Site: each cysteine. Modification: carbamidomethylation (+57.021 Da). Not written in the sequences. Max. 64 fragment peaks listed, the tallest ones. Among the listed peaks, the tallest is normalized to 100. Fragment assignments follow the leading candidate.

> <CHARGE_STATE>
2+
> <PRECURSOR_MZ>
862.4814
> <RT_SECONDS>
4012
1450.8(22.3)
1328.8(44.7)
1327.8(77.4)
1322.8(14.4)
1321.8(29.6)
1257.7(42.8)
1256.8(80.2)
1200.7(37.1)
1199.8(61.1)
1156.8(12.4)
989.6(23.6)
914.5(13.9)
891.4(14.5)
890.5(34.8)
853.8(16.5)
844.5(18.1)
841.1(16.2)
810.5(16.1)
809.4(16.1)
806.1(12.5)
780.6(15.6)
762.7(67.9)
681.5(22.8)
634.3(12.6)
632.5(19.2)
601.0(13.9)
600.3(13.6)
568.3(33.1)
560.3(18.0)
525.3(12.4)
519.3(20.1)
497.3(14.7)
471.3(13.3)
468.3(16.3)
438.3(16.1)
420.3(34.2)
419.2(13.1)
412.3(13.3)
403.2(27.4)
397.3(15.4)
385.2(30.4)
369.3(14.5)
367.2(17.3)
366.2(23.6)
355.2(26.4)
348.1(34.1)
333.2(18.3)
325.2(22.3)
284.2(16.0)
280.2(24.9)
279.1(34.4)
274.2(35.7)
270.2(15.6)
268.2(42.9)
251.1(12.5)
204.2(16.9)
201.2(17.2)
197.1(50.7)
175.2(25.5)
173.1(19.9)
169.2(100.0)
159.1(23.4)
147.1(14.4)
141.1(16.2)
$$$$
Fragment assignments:
- y1 +K, 147.1
- y2 +G, 204.2
- y4 +TD, 420.3
- y5 +V, 519.3
- y6 +L, 632.5
- y8 +EE, 890.5
- y9 +V, 989.6
- y11 +PL, 1199.8
- y12 +G, 1256.8
- y13 +A, 1327.8
- y15++ +PV, 762.7
- y16++ +S, 806.1
- b2 +IS, 201.2
- b4 +PV, 397.3
- b5 +A, 468.3
- b6 +G, 525.3
- y4-NH3, 403.2
- a2, 173.1
- a3, 270.2
- a4, 369.3
- a6, 497.3
- parent-H2O++, 853.8
- y8 M+1, 891.4
- y11 M+1, 1200.7
- y12 M+1, 1257.7
- y13 M+1, 1328.8
Call: ISPVAGPLVEELVTDGK [high]
PTMs: none | Chemical formula: C77H130N18O26 | Calculated monoisotopic mass: 1722.9404 Da | Explained intensity: 46% | Bond coverage: 12 of 16 | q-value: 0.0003 | Protein: Uncharacterized protein (Tb09.160.0470, Q38FZ3) | Residues the ladder does not order: P3-V4, P7-L8, T14-D15

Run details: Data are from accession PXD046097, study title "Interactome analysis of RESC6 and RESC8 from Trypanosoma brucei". The material is from Trypanosoma brucei. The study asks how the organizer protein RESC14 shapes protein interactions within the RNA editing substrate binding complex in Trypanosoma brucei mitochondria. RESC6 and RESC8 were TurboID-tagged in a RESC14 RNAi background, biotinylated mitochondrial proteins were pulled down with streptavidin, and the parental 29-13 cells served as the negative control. The sample: strain: procyclic form 29-13; material: mitochondrial extract; extract: streptavidin pulldown of biotinylated proteins; genotype: RESC8-TurboID, RESC14 RNAi. The proteins were cleaved with trypsin. Instrument used: Orbitrap Fusion Lumos. Fragmentation used: HCD. Expect fragment mass errors of up to 0.5 m/z.